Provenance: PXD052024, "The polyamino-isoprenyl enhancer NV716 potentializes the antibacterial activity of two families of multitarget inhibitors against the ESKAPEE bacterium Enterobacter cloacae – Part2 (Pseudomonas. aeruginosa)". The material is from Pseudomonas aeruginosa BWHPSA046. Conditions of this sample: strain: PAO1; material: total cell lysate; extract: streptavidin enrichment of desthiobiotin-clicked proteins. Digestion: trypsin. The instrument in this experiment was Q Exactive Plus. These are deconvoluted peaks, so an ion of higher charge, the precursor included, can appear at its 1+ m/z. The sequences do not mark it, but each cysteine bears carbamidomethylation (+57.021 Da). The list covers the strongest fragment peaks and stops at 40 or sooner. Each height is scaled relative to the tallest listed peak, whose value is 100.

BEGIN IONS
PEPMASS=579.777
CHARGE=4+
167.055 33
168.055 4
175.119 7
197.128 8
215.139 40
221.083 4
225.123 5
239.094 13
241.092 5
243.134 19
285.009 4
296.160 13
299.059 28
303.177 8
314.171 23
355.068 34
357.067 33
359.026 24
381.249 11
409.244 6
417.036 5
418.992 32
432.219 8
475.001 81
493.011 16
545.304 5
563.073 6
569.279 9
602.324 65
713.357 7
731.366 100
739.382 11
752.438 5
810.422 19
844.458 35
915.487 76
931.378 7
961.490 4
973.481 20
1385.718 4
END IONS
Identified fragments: y(1) (175.119), y(5) (569.279), y(7) (739.382), y(8) (810.422), b(8) (931.378), y(9) (973.481), y(13) (1385.718)
Interpretation: YEHDLADSPTTLYAGLGHAER
Estimated probability: 90%
Modifications: none
Calculated mass: 2315.0818 Da
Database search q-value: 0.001
Measured neutral mass: 2315.079 Da